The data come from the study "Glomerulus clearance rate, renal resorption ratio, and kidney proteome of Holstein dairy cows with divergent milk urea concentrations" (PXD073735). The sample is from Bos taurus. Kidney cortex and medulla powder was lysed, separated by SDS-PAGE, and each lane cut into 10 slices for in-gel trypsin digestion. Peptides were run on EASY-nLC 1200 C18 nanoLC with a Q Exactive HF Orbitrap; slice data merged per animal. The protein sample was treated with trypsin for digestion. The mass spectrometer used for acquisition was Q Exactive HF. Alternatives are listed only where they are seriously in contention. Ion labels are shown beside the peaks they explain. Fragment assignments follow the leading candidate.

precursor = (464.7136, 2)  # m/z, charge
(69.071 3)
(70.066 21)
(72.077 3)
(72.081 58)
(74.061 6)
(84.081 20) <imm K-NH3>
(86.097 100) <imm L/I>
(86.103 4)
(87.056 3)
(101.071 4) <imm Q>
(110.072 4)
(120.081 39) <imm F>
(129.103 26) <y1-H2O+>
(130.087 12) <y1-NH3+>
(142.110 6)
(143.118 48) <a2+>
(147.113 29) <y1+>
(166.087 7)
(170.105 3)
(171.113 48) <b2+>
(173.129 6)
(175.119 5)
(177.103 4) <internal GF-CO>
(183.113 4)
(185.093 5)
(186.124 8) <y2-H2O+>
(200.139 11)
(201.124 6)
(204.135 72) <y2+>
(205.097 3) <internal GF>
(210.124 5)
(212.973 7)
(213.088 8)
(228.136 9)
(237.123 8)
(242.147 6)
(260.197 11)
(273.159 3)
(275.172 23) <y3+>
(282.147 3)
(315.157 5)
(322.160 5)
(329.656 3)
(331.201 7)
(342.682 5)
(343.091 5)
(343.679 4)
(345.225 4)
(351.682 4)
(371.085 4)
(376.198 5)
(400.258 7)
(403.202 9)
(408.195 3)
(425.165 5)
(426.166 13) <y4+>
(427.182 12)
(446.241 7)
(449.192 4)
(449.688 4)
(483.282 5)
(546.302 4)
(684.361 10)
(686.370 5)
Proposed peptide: IGFGQC[+47.9847]AGK
How sure: 90%
Mods: trioxidation on C6 | Theoretical neutral mass: 927.4120 Da | Error: +0.7 ppm | Share of listed intensity explained: 57% | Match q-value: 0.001 | From protein: Fumarylacetoacetase (FAH, A5PKH3) | Location: 403-411 | Observed mass: 927.413 Da